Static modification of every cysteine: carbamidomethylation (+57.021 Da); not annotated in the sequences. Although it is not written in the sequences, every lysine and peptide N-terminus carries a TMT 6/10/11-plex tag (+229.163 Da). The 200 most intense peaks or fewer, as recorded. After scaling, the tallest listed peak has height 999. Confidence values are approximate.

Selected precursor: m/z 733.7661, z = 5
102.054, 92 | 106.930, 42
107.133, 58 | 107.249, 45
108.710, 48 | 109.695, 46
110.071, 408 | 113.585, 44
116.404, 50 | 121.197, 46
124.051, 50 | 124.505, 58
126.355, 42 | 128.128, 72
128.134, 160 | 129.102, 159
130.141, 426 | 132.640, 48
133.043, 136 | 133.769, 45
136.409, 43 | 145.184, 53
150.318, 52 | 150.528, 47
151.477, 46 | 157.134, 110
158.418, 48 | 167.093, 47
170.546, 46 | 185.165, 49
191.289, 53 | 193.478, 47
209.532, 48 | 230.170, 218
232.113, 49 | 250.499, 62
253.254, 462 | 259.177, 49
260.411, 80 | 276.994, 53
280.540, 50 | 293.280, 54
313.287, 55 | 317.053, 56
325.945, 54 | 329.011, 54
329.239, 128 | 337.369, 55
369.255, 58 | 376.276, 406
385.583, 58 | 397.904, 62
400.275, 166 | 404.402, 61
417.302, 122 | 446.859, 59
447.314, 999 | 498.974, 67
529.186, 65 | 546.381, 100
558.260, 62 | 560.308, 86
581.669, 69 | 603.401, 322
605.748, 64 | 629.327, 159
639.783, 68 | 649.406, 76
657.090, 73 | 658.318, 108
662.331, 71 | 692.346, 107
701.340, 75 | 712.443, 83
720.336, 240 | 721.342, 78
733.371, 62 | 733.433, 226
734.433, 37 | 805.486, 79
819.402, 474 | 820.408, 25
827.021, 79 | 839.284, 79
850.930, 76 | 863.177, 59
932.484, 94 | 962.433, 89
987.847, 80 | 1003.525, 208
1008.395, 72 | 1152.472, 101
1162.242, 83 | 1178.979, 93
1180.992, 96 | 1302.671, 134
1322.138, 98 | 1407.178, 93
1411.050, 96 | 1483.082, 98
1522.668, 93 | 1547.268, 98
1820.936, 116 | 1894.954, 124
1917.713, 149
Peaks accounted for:
m/z 376.276: y1+
m/z 447.314: y2+
m/z 546.381: y3+
m/z 603.401: y4+
m/z 329.239: b1+
m/z 400.275: b2+
m/z 560.308: b3+
m/z 720.336: b4+
m/z 819.402: b5+
m/z 932.484: b6+
m/z 1003.525: b7+
m/z 1302.671: b10+
m/z 692.346: a4+
m/z 701.340: PTHDHL internal
m/z 102.054: immonium E
m/z 110.071: immonium H
m/z 133.043: immonium C(cam)
m/z 230.170: cleaved tag
m/z 128.128: reporter
m/z 128.134: reporter
m/z 130.141: reporter
m/z 721.342: b4+ 13C
m/z 820.408: b5+ 13C
Candidate peptides:
#1 VACCVIALADPTHDHLHSFNSDDQEGVAK (high, 90%)
Modifications: only the fixed ones; Calculated mass: 3663.7816 Da; Matched intensity: 45%; Bond coverage: 12 of 28; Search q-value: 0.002; Precursor neutral mass: 3663.794 Da; Order not shown by the fragments: L8-D10, P11-E25

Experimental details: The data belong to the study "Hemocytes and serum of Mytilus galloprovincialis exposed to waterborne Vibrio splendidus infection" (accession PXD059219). Species of origin: Mytilus galloprovincialis. Hemolymph pools centrifuged into hemocytes and serum; urea/thiourea/CHAPS lysis, acetone precipitation, TCEP/IAA, trypsin digestion; TMT-10plex labelling (5 control, 5 infected), high-pH reversed-phase fractionation into 8 fractions; nanoLC-MS/MS on LTQ-Orbitrap Elite. Enzyme used for proteolysis: trypsin. Mass spectrometer used: LTQ Orbitrap Elite.